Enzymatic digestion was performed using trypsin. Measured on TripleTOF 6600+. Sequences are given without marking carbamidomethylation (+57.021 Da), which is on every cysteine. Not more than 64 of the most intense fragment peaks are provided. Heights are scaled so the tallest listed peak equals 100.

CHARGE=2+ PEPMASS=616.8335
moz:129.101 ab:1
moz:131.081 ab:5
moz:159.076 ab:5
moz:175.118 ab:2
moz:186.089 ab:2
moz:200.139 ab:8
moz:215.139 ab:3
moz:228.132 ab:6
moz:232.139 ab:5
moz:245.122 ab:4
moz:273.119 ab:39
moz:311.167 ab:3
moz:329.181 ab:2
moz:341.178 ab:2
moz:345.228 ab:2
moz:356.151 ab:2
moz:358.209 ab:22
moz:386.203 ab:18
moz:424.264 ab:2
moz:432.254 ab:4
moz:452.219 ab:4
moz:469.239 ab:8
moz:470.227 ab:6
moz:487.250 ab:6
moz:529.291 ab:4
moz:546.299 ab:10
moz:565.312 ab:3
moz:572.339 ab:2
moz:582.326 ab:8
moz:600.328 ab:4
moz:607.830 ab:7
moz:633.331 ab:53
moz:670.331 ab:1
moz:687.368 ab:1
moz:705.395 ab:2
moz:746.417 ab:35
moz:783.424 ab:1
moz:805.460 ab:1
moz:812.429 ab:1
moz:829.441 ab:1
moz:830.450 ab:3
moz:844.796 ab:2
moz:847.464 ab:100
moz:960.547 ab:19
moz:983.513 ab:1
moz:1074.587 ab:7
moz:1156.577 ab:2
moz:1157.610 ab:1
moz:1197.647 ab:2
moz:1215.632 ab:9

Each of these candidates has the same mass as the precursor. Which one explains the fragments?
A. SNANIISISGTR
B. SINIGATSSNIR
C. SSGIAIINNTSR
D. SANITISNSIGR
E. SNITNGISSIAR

Candidate D, SANITISNSIGR.

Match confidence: 0.99
Fragment ions:
mz,ion
131.08,a2
159.08,b2
175.12,y1
186.09,int AN
200.14,int NI-28
215.14,int IT
228.13,int NI
232.14,y2
245.12,a3
273.12,b3
329.18,int NIT
345.23,y3
358.21,a4
386.20,b4
432.25,y4
469.24,b5-18
470.23,b5-17
487.25,b5
529.29,y10-17(2+)
546.30,y5
572.34,a6
582.33,b6-18
600.33,b6
607.83,prec-18(2+)
633.33,y6
670.33,b7-17
687.37,b7
746.42,y7
829.44,y8-18
847.46,y8
960.55,y9
983.51,b10-18
1074.59,y10